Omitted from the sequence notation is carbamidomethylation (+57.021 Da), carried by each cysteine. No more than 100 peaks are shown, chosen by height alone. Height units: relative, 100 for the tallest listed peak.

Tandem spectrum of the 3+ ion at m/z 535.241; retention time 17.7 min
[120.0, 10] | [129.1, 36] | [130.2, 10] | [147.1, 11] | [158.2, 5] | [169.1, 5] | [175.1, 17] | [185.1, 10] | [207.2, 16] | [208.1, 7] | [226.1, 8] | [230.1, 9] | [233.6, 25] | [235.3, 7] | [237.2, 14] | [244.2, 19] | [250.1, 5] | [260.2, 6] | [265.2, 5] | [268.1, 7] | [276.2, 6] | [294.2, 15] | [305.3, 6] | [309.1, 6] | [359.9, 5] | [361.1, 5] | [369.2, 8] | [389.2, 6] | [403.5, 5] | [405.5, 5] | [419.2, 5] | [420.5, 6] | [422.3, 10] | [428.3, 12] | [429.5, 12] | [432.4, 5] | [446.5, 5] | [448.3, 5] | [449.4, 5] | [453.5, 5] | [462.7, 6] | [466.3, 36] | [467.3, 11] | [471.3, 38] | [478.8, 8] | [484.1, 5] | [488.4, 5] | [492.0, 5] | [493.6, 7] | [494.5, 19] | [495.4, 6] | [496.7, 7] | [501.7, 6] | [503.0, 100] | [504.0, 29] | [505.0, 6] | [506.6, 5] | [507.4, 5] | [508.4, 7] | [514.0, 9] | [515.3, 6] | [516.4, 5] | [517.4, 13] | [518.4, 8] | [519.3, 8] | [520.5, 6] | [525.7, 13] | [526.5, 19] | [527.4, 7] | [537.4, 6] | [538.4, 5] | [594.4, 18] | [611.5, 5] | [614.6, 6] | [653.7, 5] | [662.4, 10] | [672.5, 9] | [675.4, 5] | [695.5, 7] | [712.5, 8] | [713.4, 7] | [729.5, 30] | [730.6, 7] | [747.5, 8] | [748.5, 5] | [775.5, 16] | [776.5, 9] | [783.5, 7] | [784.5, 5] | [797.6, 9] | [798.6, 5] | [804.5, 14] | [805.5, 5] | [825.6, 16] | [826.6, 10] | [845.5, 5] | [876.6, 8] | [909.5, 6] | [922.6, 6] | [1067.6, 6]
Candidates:
* SFFHM[Oxidation]GGETGAPGHR (0.99)
Monoisotopic mass: 1602.6998 Da | Bond coverage: 8 of 14 | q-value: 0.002 | From protein: protein-serine/threonine phosphatase (TGME49_270320, A0A125YZH2) | Residues: 111-125 | Order not fixed by the main ion series: S1-F2, F3-H4, M5-E8, G13-H14
Assignments:
* 120.0 = imm. F
* 175.1 = y1+
* 207.2 = a2+
* 235.3 = b2+
* 294.2 = y2-H2O+
* 369.2 = y3+
* 466.3 = y4+
* 467.3 = y4+ M+1
* 519.3 = b4+
* 537.4 = y5+
* 594.4 = y6+
* 695.5 = y7+
* 909.5 = b8+

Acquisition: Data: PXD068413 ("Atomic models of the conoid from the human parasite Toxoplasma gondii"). The specimen is from Toxoplasma gondii. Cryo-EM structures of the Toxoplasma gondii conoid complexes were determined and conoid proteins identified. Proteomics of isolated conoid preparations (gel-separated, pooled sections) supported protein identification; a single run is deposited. The peptides result from digestion with trypsin. Data acquired on Orbitrap Eclipse. Fragment masses are of low resolution, good to about 0.5 m/z.